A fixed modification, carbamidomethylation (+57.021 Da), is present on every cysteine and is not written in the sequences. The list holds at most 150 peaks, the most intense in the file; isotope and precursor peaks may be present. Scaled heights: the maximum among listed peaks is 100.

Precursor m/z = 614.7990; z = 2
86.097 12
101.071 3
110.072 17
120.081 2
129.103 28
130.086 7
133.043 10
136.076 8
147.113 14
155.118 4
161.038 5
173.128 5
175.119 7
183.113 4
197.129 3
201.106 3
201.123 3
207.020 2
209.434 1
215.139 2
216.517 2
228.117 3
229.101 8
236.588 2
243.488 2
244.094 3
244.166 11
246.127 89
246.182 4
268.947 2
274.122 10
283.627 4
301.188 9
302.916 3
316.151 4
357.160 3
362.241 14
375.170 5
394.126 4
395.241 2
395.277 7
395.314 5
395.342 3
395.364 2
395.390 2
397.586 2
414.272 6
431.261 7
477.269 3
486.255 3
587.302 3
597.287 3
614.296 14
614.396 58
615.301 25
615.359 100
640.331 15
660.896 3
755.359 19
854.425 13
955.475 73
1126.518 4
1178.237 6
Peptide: CITVDYDSKK
Estimated probability: 0.99
Modifications: only the fixed ones | Mass error: +2.4 ppm | Bond coverage: 7 of 9 | From protein: Glycine--tRNA ligase (glyQS, A0A0B7GZ58) | Neutral mass: 1227.583 Da | Termini: one end was not made by the enzyme | Order not shown by the fragments: C1-I2, S8-K9
Labelled peaks:
- y(1)+, 147.113
- y(3)+, 362.241
- y(4)+, 477.269
- y(5)+, 640.331
- y(6)+, 755.359
- y(7)+, 854.425
- y(8)+, 955.475
- b(2)+, 274.122
- b(3)+, 375.170
- y(1)-H2O+, 129.103
- y(1)-NH3+, 130.086
- b(3)-H2O+, 357.160
- a(1)+, 133.043
- a(2)+, 246.127
- internal TV-CO, 173.128
- internal TV-H2O, 183.113
- internal IT-H2O, 197.129
- internal TV, 201.123
- internal IT, 215.139
- internal TVD, 316.151
- internal DYD, 394.126
- imm(L/I), 86.097
- imm(Y), 136.076

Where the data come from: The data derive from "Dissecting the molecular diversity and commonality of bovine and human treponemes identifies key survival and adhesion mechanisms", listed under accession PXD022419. Proteins were subjected to digestion with trypsin. Measured on Q Exactive.